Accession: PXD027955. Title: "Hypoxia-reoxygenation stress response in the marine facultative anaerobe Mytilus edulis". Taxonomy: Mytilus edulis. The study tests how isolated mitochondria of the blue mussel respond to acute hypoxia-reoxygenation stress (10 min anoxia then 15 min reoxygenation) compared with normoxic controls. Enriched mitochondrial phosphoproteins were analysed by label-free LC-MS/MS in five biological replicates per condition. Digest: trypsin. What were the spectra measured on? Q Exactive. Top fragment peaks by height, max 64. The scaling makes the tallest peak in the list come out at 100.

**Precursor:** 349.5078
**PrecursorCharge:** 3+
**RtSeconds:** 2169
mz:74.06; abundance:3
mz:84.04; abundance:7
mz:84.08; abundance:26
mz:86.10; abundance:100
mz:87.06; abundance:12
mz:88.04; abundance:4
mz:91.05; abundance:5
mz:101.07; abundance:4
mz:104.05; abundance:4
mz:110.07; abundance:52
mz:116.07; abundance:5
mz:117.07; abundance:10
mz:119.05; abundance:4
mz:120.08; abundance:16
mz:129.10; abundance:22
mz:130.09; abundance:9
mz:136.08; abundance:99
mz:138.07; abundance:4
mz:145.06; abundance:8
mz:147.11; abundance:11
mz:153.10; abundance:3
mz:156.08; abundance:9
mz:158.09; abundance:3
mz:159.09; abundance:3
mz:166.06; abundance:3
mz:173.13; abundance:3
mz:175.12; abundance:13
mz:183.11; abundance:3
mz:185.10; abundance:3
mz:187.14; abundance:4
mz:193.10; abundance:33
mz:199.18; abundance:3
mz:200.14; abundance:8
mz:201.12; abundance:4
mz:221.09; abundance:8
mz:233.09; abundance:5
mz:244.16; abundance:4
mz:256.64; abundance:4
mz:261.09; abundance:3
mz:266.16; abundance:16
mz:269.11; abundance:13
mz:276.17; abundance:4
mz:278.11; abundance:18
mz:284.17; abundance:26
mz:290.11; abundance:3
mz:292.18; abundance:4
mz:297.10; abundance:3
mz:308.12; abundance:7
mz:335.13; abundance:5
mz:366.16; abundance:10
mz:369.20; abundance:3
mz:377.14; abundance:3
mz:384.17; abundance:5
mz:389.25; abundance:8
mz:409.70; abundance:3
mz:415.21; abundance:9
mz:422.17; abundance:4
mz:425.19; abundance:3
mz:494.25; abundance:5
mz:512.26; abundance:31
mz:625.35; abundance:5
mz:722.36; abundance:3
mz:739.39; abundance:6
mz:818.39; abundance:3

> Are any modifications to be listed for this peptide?
No, none.

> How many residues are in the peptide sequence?
It contains 9 residues.

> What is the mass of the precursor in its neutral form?
Applying (m/z − 1.00728) × 3 yields 1045.502 Da.

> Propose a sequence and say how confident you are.
1. SGYNLPMHK [very high, 99%]

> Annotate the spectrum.
86.10 Imm-L/I
136.08 Imm-Y
110.07 Imm-H
193.10 int GY-CO
512.26 y4+
84.08 Imm-K-NH3
284.17 y2+
129.10 y1-H2O+
278.11 int YN
266.16 y2-H2O+
269.11 int MH
87.06 Imm-N
147.11 y1+
366.16 int PMH
117.07 a2+
130.09 y1-NH3+
415.21 y3+
221.09 int GY
145.06 b2+
308.12 b3+
739.39 y6+
625.35 y5+
335.13 int GYN
494.25 y4-H2O+
104.05 Imm-M
422.17 b4+
256.64 y4++
722.36 y6-NH3+
290.11 b3-H2O+
74.06 y1++

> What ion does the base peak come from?
Ion Imm-L/I is the peak at m/z 86.10: the immonium ion of leucine or isoleucine.

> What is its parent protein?
RP-L4e (MEDL_41054, A0A8S3T394), residues 284 to 292 (not unique: other genes encoding it, 2).